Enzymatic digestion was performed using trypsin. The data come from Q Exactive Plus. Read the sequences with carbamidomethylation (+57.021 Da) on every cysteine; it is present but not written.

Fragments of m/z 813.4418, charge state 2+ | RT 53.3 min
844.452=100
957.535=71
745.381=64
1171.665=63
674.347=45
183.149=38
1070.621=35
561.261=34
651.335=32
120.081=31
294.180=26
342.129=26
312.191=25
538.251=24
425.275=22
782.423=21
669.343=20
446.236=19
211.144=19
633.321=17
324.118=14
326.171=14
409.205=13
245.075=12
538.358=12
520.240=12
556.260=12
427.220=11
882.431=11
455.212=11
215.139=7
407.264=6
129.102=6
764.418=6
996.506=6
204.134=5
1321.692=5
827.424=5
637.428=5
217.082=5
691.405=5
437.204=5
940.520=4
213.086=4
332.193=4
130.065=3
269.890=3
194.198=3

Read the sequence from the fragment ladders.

Charge 2+ and m/z 813.4418 put the neutral mass of the precursor at 1624.869 Da.

The y series is read from the C-terminus and starts from water plus a proton (19.018):
y2 204.134: +185.116 = possibly G + K (order not shown)
y3 332.193: +128.059 = Q
y4 446.236: +114.043 = N
y5 561.261: +115.025 = D
y6 674.347: +113.086 = L/I
y7 745.381: +71.034 = A
y8 844.452: +99.071 = V
y9 957.535: +113.083 = L/I
y10 1070.621: +113.086 = L/I
y11 1171.665: +101.044 = T
Subtracting the last y ion from MH+: 454.21 = a gap, left open

b ladder from the N-terminus, baseline proton = 1.007:
b2 245.075: +244.068 = possibly D + E (order not shown)
b3 342.129: +97.054 = P
b4 455.212: +113.083 = L/I
b5 556.260: +101.048 = T
b6 669.343: +113.083 = L/I
b7 782.423: +113.080 = L/I

Putting the steps together: (244.068 Da)PLTLLVALDNQ(185.116 Da). This is not a full sequence. Any L could be I.

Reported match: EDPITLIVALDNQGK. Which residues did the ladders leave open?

244.068 Da is ED, whose residues add up to 244.070.
185.116 Da is GK, whose residues add up to 185.116.
Total: 1624.867 Da calculated, 1624.869 Da from the precursor.

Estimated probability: 0.99
Peak identities: 204.134 -> y(2), 332.193 -> y(3), 446.236 -> y(4), 561.261 -> y(5), 674.347 -> y(6), 745.381 -> y(7), 844.452 -> y(8), 957.535 -> y(9), 1070.621 -> y(10), 1171.665 -> y(11), 691.405 -> y(13)^2, 245.075 -> b(2), 342.129 -> b(3), 455.212 -> b(4), 556.260 -> b(5), 669.343 -> b(6), 782.423 -> b(7), 129.102 -> y(1)-H2O, 827.424 -> y(8)-NH3, 324.118 -> b(3)-H2O, 437.204 -> b(4)-H2O, 538.251 -> b(5)-H2O, 651.335 -> b(6)-H2O, 764.418 -> b(7)-H2O, 217.082 -> a(2), 427.220 -> a(4), 183.149 -> int PI-CO, 211.144 -> int PI, 213.086 -> int DP, 215.139 -> int IT, 294.180 -> int PIT-H2O, 312.191 -> int PIT, 326.171 -> int DPI, 425.275 -> int PITL, 538.358 -> int PITLI, 637.428 -> int PITLIV